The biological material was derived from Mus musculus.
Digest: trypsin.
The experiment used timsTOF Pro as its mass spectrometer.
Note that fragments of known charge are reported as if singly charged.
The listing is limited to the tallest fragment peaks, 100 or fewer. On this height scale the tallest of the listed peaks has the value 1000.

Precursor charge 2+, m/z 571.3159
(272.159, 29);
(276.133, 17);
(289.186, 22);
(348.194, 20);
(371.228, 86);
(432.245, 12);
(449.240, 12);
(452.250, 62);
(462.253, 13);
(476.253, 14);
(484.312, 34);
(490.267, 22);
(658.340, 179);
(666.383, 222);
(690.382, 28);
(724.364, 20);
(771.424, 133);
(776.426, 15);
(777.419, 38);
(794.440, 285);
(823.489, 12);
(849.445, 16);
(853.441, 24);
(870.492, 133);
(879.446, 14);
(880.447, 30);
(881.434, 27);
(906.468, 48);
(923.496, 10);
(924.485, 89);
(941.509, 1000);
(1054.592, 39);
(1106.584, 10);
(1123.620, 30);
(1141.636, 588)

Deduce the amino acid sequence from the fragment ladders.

Precursor: m/z 571.3159; charge: 2+; neutral mass: 1140.617 Da.

Stepping through the y ions from the C-terminus, beginning from water plus a proton (19.018):
y? 289.186: +270.168 = a stretch that the mass alone does not identify
y? 452.250: +163.064 = Y
y? 666.383: +214.133 = a gap (could be L/I + T, in either order)
y? 794.440: +128.057 = Q
y? 941.509: +147.069 = F
y? 1054.592: +113.083 = L/I
Last y ion to whole peptide (MH+): 87.03 = S

Reading the b ions from the N-terminus, with a proton (1.007) as the start:
b? 348.194: +347.187 = a stretch that the mass alone does not identify
b? 476.253: +128.059 = Q
b? 690.382: +214.129 = a gap (could be L/I + T, in either order)
b? 853.441: +163.059 = Y
b? 924.485: +71.044 = A
The whole peptide (MH+ - H2O) lies 199.13 above the last b ion, matching a gap (could be A + K, in either order)

What the steps support is SLFQ[214.129]YA[199.13]; they leave the rest open. L = Leu or Ile.

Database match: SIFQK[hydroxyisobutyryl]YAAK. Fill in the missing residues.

K[hydroxyisobutyryl] accounts for the 214.129 gap (calc. 214.132).
AK accounts for the 199.13 gap (calc. 199.132).
Peptide mass: 1140.618 Da (calculated).

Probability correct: 0.90
Assignments: 941.509: y7; 794.440: y6; 666.383: y5; 924.485: b7; 452.250: y4; 906.468: b7-18; 1054.592: y8; 777.419: y6-17; 272.159: y3-17; 690.382: b5; 853.441: b6; 289.186: y3; 490.267: int(FQK[hydroxyisobutyryl]); 348.194: b3; 276.133: int(FQ); 476.253: b4; 449.240: int(K[hydroxyisobutyryl]YA)